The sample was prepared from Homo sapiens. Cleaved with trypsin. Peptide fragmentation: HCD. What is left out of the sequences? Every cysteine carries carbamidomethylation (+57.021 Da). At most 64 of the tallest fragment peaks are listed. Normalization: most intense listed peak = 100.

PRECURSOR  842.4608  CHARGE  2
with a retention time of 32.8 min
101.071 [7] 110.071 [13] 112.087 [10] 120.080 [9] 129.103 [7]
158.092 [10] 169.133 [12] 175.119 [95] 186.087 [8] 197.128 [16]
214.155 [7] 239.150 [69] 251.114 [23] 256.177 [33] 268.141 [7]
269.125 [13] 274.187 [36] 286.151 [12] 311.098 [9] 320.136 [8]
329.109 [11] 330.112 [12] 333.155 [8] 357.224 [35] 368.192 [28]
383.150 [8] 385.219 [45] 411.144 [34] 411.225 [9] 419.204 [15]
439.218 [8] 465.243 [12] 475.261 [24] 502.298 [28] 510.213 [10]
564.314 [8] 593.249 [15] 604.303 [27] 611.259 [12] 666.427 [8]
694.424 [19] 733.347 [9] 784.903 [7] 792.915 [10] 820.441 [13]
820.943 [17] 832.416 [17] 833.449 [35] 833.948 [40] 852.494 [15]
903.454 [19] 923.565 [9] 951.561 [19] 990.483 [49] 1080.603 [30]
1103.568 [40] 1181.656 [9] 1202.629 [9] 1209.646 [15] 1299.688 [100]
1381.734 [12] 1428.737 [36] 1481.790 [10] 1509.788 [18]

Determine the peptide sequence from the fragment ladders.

For precursor m/z 842.4608 and charge 2+: neutral mass 1682.907 Da.

Take water plus a proton (19.018) as the start and read the y series from the C-terminus:
y1 175.119: +156.101 = R
y 475.261: +300.142 = a gap that fits H + Y, or N + W (order open)
y 604.303: +129.042 = perhaps E
y 733.347: +129.044 = E
y 832.416: +99.069 = V
y 903.454: +71.038 = A
y 990.483: +87.029 = S
y 1103.568: +113.085 = L/I
y 1202.629: +99.061 = V
y 1299.688: +97.059 = P
y 1428.737: +129.049 = E
The last y ion falls 255.18 short of MH+, which corresponds to a gap that fits R + V (order open)

The b series is read from the N-terminus and starts from a proton (1.007):
b2 256.177: +255.170 = a gap that fits R + V (order open)
b3 385.219: +129.042 = E
b 694.424: +309.205 = residues not identified by this step
b 852.494: +158.070 = a gap that fits A + S, or G + T (order open)
b 951.561: +99.067 = V
b 1080.603: +129.042 = E
b 1209.646: +129.043 = perhaps E
b 1381.734: +172.088 = a gap that fits A + T (order open)
b 1509.788: +128.054 = Q
Gap from the last b ion to MH+ - H2O: 156.12 = R

Combined: (255.170 Da)EPVLSAVE(129.043 Da)(172.088 Da)QR. These steps give only the mass of each gap. Leu and Ile weigh the same, so both are written L.

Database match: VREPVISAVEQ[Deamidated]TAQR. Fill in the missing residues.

The gap of 255.170 is VR, calculated 255.170.
The gap of 129.043 is Q[Deamidated], calculated 129.043.
The gap of 172.088 is TA, calculated 172.085.
Total: 1682.895 Da calculated, 1682.907 Da from the precursor.

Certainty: confident, 99%
Annotation:
y(1)	175.119
y(4)	475.261
y(5)	604.303
y(6)	733.347
y(7)	832.416
y(8)	903.454
y(9)	990.483
y(10)	1103.568
y(11)	1202.629
y(12)	1299.688
y(13)	1428.737
y(14)++	792.915
b(2)	256.177
b(3)	385.219
b(6)	694.424
b(8)	852.494
b(9)	951.561
b(10)	1080.603
b(11)	1209.646
b(13)	1381.734
b(14)	1509.788
y(1)-NH3	158.092
y(2)-NH3	286.151
b(2)-NH3	239.150
b(3)-NH3	368.192
b(4)-NH3	465.243
b(5)-NH3	564.314
a(3)	357.224
a(6)	666.427
a(9)	923.565
a(11)	1181.656
a(14)	1481.790
precursor-H2O++	833.449
precursor-NH3++	833.948
internal PV-CO	169.133
internal PV	197.128
imm Q	101.071
imm R-NH3	112.087